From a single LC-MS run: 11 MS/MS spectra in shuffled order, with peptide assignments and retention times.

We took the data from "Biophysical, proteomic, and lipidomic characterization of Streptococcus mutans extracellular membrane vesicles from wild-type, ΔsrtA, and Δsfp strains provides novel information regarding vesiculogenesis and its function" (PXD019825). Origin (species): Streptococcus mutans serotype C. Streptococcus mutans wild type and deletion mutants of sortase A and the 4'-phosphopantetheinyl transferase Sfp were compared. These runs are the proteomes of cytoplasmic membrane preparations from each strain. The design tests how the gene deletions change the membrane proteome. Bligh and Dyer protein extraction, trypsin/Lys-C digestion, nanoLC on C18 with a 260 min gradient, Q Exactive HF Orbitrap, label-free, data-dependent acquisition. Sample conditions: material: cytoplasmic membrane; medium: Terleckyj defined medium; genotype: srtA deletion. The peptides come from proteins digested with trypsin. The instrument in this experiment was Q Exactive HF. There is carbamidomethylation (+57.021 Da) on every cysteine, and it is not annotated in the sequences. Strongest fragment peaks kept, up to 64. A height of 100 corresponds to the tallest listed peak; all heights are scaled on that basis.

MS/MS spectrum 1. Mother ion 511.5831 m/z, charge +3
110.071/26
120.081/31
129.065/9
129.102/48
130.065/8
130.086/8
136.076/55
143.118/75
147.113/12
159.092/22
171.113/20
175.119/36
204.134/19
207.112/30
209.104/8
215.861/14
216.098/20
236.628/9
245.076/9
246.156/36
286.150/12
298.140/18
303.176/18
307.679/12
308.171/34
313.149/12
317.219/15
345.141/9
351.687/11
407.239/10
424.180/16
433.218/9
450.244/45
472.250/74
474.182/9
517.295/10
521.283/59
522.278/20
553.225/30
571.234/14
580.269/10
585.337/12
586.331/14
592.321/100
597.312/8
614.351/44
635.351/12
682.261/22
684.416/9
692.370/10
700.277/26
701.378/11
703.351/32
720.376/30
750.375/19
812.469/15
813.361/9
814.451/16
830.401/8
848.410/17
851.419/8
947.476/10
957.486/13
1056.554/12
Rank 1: EPSQEELQAAFQR, high
Explained peaks:
- 175.119: y1
- 303.176: y2
- 450.244: y3
- 521.283: y4
- 592.321: y5
- 720.376: y6
- 571.234: b5
- 700.277: b6
- 813.361: b7
- 286.150: y2-NH3
- 433.218: y3-NH3
- 703.351: y6-NH3
- 424.180: b4-H2O
- 553.225: b5-H2O
- 682.261: b6-H2O
- 313.149: int. PSQ
- 345.141: int. SQE
- 474.182: int. SQEE
- 120.081: imm(F)
Looks chimeric with: AVVAHVDIDPAEIGK (3+), giving y1 147.113, b2 171.113, y2 204.134, y3 317.219, y5 517.295, y6 614.351, b7 692.370, y9 957.486, y10 1056.554
Elution time: 58.3 minutes

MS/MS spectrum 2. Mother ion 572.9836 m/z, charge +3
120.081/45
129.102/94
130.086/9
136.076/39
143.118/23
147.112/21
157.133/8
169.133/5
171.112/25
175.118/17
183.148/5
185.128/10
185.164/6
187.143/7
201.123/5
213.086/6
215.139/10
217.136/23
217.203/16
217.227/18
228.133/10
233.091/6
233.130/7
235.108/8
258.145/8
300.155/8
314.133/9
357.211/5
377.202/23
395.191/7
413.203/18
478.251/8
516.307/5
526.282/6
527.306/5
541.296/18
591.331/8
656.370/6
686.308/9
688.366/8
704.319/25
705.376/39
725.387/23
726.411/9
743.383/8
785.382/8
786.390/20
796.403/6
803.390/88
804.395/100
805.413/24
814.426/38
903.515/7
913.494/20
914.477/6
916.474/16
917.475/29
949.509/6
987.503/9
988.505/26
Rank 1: KLDGIESAVVNLTTEK, high
Explained peaks:
- 147.112: y1
- 377.202: y3
- 478.251: y4
- 591.331: y5
- 705.376: y6
- 903.515: y8
- 357.211: b3
- 743.383: b7
- 814.426: b8
- 913.494: b9
- 129.102: y1-H2O
- 130.086: y1-NH3
- 258.145: y2-H2O
- 725.387: b7-H2O
- 796.403: b8-H2O
- 300.155: int. GIE
Elution time: 75.0 minutes

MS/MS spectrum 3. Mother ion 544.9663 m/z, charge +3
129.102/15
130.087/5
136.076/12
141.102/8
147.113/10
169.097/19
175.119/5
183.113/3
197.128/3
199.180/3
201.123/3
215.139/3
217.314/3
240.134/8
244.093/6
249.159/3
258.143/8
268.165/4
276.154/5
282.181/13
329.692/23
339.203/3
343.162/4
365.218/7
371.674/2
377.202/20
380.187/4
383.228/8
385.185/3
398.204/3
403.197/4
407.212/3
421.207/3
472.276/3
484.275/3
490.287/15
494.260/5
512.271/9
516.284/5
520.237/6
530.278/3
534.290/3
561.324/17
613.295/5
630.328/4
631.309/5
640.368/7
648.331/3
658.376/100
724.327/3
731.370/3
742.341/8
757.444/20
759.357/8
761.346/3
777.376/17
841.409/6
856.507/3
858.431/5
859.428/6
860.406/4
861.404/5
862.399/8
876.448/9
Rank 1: EKYLNEVVPALTEK, high
Explained peaks:
- 147.113: y1
- 276.154: y2
- 377.202: y3
- 490.287: y4
- 561.324: y5
- 658.376: y6
- 329.692: y6++
- 757.444: y7
- 856.507: y8
- 258.143: b2
- 421.207: b3
- 534.290: b4
- 648.331: b5
- 777.376: b6
- 876.448: b7
- 129.102: y1-H2O
- 130.087: y1-NH3
- 472.276: y4-H2O
- 640.368: y6-H2O
- 484.275: y9-H2O++
- 240.134: b2-H2O
- 403.197: b3-H2O
- 516.284: b4-H2O
- 630.328: b5-H2O
- 631.309: b5-NH3
- 759.357: b6-H2O
- 380.187: b6-H2O++
- 858.431: b7-H2O
- 859.428: b7-NH3
- 141.102: int. PA-CO
- 169.097: int. PA
- 197.128: int. VP
- 215.139: int. LT
- 244.093: int. NE
- 268.165: int. VPA
- 282.181: int. PAL
- 343.162: int. NEV
- 383.228: int. PALT
- 512.271: int. PALTE
- 520.237: int. YLNE
- 136.076: imm(Y)
Elution time: 61.8 minutes

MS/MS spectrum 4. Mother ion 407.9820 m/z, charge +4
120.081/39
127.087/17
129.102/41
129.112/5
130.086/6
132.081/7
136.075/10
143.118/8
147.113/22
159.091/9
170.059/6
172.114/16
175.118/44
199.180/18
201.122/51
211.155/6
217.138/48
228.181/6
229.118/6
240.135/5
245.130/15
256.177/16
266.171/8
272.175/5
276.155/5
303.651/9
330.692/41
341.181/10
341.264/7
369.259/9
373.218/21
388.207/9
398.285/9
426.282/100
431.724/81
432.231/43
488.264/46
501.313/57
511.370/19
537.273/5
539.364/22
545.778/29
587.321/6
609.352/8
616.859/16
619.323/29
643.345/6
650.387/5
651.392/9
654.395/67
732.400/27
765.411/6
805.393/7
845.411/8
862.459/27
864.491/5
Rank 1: RVLGLDLSDESLRR, high
Explained peaks:
- 175.118: y1
- 266.171: y4++
- 330.692: y5++
- 388.207: y6++
- 431.724: y7++
- 488.264: y8++
- 545.778: y9++
- 256.177: b2
- 369.259: b3
- 426.282: b4
- 539.364: b5
- 654.395: b6
- 643.345: y5-NH3
- 845.411: y7-NH3
- 120.081: b2-NH3++
- 129.112: a1
- 228.181: a2
- 341.264: a3
- 398.285: a4
- 511.370: a5
- 201.122: int. LS
- 229.118: int. LD
Elution time: 53.7 minutes

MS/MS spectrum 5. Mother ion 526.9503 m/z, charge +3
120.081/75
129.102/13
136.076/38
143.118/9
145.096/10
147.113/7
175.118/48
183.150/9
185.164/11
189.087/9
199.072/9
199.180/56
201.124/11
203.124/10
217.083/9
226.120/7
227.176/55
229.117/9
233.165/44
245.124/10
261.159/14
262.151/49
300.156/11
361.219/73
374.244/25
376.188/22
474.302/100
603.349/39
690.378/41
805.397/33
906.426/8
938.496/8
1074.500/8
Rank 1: ILFLDATDSELVSR, high
Explained peaks:
- 175.118: y1
- 262.151: y2
- 361.219: y3
- 474.302: y4
- 603.349: y5
- 690.378: y6
- 805.397: y7
- 227.176: b2
- 374.244: b3
- 245.124: y2-NH3
- 1074.500: y10-H2O
- 199.180: a2
- 189.087: int. TD-CO
- 199.072: int. TD-H2O
- 201.124: int. LD-CO
- 217.083: int. TD
- 229.117: int. LD
- 233.165: int. LF-CO
- 261.159: int. LF
- 300.156: int. LDA
- 376.188: int. FLD
- 120.081: imm(F)
Elution time: 98.7 minutes

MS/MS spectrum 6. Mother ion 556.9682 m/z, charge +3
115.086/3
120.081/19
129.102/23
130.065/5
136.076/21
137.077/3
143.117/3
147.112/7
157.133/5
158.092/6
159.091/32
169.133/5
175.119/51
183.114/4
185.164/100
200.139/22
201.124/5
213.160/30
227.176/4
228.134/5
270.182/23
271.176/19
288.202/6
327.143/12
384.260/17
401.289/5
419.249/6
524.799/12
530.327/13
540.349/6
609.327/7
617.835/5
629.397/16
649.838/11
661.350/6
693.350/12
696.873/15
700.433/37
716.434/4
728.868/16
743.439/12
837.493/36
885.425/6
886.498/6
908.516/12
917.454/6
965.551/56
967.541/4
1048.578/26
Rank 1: VIASWM[Oxidation]GAHAVELLR, high
Explained peaks:
- 175.119: y1
- 288.202: y2
- 401.289: y3
- 530.327: y4
- 629.397: y5
- 700.433: y6
- 837.493: y7
- 419.249: y7++
- 908.516: y8
- 965.551: y9
- 649.838: y11++
- 693.350: y12++
- 728.868: y13++
- 213.160: b2
- 158.092: y1-NH3
- 271.176: y2-NH3
- 384.260: y3-NH3
- 617.835: y11-CH4SO++
- 661.350: y12-CH4SO++
- 696.873: y13-CH4SO++
- 185.164: a2
- 227.176: int. LL
- 159.091: imm(W)
Elution time: 68.1 minutes

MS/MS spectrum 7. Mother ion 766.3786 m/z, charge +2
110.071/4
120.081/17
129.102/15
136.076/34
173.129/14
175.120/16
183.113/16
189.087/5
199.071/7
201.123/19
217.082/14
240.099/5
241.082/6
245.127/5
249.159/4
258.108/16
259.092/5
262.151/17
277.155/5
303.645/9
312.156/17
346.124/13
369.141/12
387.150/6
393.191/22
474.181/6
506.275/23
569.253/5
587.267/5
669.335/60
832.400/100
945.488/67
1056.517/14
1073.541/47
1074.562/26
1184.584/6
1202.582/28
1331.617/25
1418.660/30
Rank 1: ISEEQLYYLMSR, high
Explained peaks:
- 175.120: y1
- 262.151: y2
- 393.191: y3
- 506.275: y4
- 669.335: y5
- 832.400: y6
- 945.488: y7
- 1073.541: y8
- 1202.582: y9
- 1331.617: y10
- 1418.660: y11
- 201.123: b2
- 587.267: b5
- 245.127: y2-NH3
- 1056.517: y8-NH3
- 1184.584: y9-H2O
- 183.113: b2-H2O
- 312.156: b3-H2O
- 569.253: b5-H2O
- 173.129: a2
- 189.087: int. SE-CO
- 199.071: int. SE-H2O
- 217.082: int. SE
- 240.099: int. EQ-H2O
- 241.082: int. EE-H2O
- 249.159: int. LY-CO
- 258.108: int. EQ
- 259.092: int. EE
- 277.155: int. LY
- 346.124: int. SEE
- 369.141: int. EEQ-H2O
- 387.150: int. EEQ
- 474.181: int. SEEQ
- 136.076: imm(Y)
Elution time: 90.1 minutes

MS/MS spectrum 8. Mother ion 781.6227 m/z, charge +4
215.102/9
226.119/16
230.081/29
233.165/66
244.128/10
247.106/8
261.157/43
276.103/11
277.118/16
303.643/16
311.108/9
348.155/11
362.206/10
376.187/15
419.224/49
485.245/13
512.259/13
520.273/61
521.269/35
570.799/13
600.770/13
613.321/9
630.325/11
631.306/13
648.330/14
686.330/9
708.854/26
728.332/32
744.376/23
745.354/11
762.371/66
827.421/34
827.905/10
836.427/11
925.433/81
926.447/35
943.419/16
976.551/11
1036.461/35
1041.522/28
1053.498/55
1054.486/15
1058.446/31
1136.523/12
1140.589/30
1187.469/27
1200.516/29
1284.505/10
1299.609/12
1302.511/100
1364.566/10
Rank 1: ANKGNKDVVDVFEATTAYM[Oxidation]QYNQTGTNK, high
Explained peaks:
- 261.157: y2
- 362.206: y3
- 419.224: y4
- 520.273: y5
- 648.330: y6
- 762.371: y7
- 925.433: y8
- 1053.498: y9
- 1200.516: y10
- 600.770: y10++
- 485.245: b5
- 827.421: b8
- 1041.522: b10
- 521.269: b10++
- 1140.589: b11
- 570.799: b11++
- 708.854: b13++
- 744.376: b14++
- 244.128: y2-NH3
- 630.325: y6-H2O
- 631.306: y6-NH3
- 745.354: y7-NH3
- 1036.461: y9-NH3
- 1136.523: y10-CH4SO
- 512.259: b10-H2O++
- 836.427: b16-H2O++
- 215.102: int. DV
- 276.103: int. M[Oxidation]Q
- 277.118: int. FE
- 348.155: int. FEA
Looks chimeric with: FLDEDSQSESMFK (2+), giving b3 376.187, y8 943.419, y9 1058.446, y11 1302.511
Elution time: 67.0 minutes

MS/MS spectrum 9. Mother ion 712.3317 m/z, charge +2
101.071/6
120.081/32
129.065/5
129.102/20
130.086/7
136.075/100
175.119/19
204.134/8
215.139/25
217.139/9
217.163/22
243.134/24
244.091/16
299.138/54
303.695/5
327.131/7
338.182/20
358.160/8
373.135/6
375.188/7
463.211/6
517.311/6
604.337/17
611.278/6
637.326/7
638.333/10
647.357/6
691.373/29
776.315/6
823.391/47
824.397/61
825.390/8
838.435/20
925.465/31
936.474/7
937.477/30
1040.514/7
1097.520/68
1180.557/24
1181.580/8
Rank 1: YYGDSFSSALASR, fairly high
Explained peaks:
- 175.119: y1
- 517.311: y5
- 604.337: y6
- 691.373: y7
- 838.435: y8
- 925.465: y9
- 1040.514: y10
- 1097.520: y11
- 327.131: b2
- 299.138: a2
- 120.081: imm(F)
- 136.075: imm(Y)
Looks chimeric with: IEDQLGEVAEYR (2+), giving b2 243.134, y2 338.182, b3 358.160, y5 637.326, y7 823.391, y8 936.474
Elution time: 59.9 minutes

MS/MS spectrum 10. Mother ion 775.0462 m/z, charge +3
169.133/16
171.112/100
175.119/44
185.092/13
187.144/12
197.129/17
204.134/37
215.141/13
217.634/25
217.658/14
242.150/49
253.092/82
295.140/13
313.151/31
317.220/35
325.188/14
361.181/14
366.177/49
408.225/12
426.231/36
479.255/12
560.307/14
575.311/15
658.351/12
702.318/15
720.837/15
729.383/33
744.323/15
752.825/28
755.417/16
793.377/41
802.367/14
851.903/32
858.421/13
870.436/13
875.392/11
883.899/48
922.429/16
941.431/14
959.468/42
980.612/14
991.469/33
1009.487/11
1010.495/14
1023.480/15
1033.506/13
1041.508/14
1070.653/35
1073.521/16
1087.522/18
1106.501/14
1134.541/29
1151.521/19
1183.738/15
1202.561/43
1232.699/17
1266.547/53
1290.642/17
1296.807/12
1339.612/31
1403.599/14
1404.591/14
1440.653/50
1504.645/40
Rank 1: IGATTIYVTHDQTEAM[Oxidation]TLADR, high
Explained peaks:
- 175.119: y1
- 361.181: y3
- 575.311: y5
- 793.377: y7
- 922.429: y8
- 1023.480: y9
- 1151.521: y10
- 1266.547: y11
- 1403.599: y12
- 702.318: y12++
- 1504.645: y13
- 752.825: y13++
- 802.367: y14++
- 883.899: y15++
- 1041.508: y18++
- 171.112: b2
- 242.150: b3
- 658.351: y6-CH4SO
- 729.383: y7-CH4SO
- 858.421: y8-CH4SO
- 959.468: y9-CH4SO
- 1202.561: y11-CH4SO
- 1339.612: y12-CH4SO
- 1440.653: y13-CH4SO
- 720.837: y13-CH4SO++
- 744.323: y13-NH3++
- 851.903: y15-CH4SO++
- 875.392: y15-NH3++
- 1009.487: y18-CH4SO++
- 325.188: b4-H2O
- 426.231: b5-H2O
- 1404.591: y12 isotope
Elution time: 55.5 minutes

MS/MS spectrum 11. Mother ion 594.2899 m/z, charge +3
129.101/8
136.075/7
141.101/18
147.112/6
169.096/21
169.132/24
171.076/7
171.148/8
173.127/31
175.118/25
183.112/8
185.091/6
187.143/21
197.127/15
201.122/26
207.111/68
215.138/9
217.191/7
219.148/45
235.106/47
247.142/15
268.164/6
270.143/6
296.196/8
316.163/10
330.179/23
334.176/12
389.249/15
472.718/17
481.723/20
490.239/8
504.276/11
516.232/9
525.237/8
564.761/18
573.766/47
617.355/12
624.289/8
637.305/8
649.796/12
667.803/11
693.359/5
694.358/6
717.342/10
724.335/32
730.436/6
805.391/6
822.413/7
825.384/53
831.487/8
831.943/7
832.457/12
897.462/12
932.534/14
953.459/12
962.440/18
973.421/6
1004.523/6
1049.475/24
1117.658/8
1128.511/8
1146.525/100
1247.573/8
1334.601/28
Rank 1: ISFVSTPSHTSFWER, fairly high
Explained peaks:
- 175.118: y1
- 490.239: y3
- 637.305: y4
- 724.335: y5
- 825.384: y6
- 962.440: y7
- 481.723: y7++
- 1049.475: y8
- 525.237: y8++
- 1146.525: y9
- 573.766: y9++
- 1247.573: y10
- 624.289: y10++
- 1334.601: y11
- 667.803: y11++
- 717.342: y12++
- 201.122: b2
- 472.718: y7-H2O++
- 516.232: y8-H2O++
- 1128.511: y9-H2O
- 564.761: y9-H2O++
- 183.112: b2-H2O
- 330.179: b3-H2O
- 173.127: a2
- 185.091: int. PS
- 207.111: int. SF-CO
- 219.148: int. FV-CO
- 235.106: int. SF
- 247.142: int. FV
- 316.163: int. SFV-H2O
- 334.176: int. SFV
Elution time: 68.7 minutes